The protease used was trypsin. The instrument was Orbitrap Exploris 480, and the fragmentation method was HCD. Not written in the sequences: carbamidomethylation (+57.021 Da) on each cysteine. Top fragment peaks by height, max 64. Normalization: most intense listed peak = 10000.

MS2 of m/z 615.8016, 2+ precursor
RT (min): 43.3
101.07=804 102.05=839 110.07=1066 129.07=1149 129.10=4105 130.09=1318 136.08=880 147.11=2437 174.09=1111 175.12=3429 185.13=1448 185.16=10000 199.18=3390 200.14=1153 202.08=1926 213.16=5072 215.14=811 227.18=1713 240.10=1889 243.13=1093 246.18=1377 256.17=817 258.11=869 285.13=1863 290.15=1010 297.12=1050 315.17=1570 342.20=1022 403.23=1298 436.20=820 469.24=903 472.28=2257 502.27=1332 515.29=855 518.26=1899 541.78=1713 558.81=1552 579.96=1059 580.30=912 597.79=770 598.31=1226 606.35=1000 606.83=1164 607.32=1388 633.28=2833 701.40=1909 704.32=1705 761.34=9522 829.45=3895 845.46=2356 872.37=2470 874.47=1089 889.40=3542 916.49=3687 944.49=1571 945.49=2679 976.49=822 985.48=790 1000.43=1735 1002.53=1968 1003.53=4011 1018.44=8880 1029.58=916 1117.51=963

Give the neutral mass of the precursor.
In daltons, 1229.589, from (m/z − 1.00728) × 2.

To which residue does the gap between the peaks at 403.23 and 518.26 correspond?
Gap 115.03: aspartate (D), residue mass 115.03.

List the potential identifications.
{"LVEQGADDIDR": 0.99}

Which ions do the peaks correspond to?
a2 185.16; y7 761.34; y9 1018.44; b2 213.16; y8 889.40; y1 175.12; y5 633.28; y8-NH3 872.37; y4 518.26; internal EQ-H2O 240.10; y9-H2O 1000.43; y6 704.32; y3 403.23; b6 598.31; internal GA 129.07; b3 342.20; y2 290.15; y10 1117.51; internal EQ 258.11; imm(E) 102.05; y8-H2O++ 436.20; imm(Q) 101.07
Probable co-eluting peptide: NSLANMKPEVK (2+, m/z 615.83): y1 147.11; b2 202.08; y2 246.18; b3 315.17; y4 472.28; y7 845.46; y8 916.49